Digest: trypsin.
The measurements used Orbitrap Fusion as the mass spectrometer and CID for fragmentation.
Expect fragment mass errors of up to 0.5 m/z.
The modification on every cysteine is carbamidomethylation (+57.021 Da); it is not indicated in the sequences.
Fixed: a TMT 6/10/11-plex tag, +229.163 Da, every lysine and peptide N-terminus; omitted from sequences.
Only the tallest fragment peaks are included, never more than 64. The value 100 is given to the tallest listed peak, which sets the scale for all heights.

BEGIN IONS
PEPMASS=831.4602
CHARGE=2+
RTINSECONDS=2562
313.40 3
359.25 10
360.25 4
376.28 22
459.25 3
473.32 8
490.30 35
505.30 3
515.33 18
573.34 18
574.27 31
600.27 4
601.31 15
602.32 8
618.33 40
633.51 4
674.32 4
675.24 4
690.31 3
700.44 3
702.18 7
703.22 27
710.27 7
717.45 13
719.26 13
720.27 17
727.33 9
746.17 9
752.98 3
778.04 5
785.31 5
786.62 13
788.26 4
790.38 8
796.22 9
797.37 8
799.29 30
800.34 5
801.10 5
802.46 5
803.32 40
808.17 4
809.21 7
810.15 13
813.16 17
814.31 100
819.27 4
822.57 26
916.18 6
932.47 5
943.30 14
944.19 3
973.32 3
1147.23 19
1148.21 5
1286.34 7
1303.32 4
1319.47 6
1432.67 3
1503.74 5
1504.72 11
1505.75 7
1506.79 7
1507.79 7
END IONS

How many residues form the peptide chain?
Its length is 11 residues.

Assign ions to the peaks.
359.25 → y1-NH3+
376.28 → y1+
505.30 → y2+
515.33 → b3+
574.27 → y8++
601.31 → a4+
633.51 → y3+
746.17 → y4+
822.57 → prec-H2O++
916.18 → b7+
932.47 → y6+
1147.23 → y8+
1148.21 → y8+ iso1
1286.34 → b10+
1319.47 → y10+

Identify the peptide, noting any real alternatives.
LGDNTGELQEK
Confidence in the match: confident
Competing matches: n/a

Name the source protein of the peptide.
Protein phosphatase Slingshot homolog 2 (SSH2, Q76I76), residues 1192 to 1202.

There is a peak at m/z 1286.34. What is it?
That's b10+ at m/z 1286.34, in other words the first 10 residues (LGDNTGELQE), charge 1+.